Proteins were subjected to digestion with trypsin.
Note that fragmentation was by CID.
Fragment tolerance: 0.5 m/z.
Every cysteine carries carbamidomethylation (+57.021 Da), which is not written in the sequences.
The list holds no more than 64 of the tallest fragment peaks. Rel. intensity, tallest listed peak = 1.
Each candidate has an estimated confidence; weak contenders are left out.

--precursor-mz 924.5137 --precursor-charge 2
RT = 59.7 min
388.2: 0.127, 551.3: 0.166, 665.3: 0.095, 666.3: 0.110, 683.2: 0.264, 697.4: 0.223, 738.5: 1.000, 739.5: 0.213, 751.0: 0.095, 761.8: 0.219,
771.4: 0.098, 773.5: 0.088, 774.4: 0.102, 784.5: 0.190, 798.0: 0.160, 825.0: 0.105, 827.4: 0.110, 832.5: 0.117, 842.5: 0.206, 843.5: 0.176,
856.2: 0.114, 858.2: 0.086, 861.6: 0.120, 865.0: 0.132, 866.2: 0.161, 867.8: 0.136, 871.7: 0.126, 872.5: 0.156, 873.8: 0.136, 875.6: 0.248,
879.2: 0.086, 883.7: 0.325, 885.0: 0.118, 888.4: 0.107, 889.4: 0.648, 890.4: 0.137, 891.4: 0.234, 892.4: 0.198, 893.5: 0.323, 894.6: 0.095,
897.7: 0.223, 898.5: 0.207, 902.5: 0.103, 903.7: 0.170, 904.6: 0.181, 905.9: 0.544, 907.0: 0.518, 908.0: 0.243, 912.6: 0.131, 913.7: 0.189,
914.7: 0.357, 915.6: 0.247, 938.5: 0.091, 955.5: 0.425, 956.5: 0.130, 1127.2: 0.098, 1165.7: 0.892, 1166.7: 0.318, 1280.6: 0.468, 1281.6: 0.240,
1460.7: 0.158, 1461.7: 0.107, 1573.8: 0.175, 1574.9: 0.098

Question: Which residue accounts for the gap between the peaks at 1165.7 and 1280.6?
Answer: The gap amounts to 114.9; the matching residue is aspartate (D) at residue mass 115.0.

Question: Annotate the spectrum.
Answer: 388.2 y3 +IQK, 784.5 y7, 898.5 y8 +N, 955.5 y9 +G, 1165.7 y11 +PI, 1280.6 y12 +D, 798.0 y15²⁺ +SNI, 683.2 b7, 893.5 b9 +PI, 1460.7 b15, 1573.8 b16 +I, 938.5 y9-NH3, 551.3 b6-NH3, 665.3 b7-H2O, 666.3 b7-NH3, 697.4 y6 or y13²⁺, 894.6 b9 isotope, 956.5 y9 isotope, 1166.7 y11 isotope, 1281.6 y12 isotope, 1461.7 b15 isotope, 1574.9 b16 isotope

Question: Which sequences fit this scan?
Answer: GPVSNIDPIGNSPVIIQK - secure

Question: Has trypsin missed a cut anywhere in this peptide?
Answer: None were missed.

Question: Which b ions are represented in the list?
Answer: b7, b9, b15 and b16.

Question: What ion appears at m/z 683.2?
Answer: For m/z 683.2, the assignment is b7: the first 7 residues (GPVSNID), charge 1+.

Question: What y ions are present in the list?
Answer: y3, y7, y8, y9, y11, y12 and y15.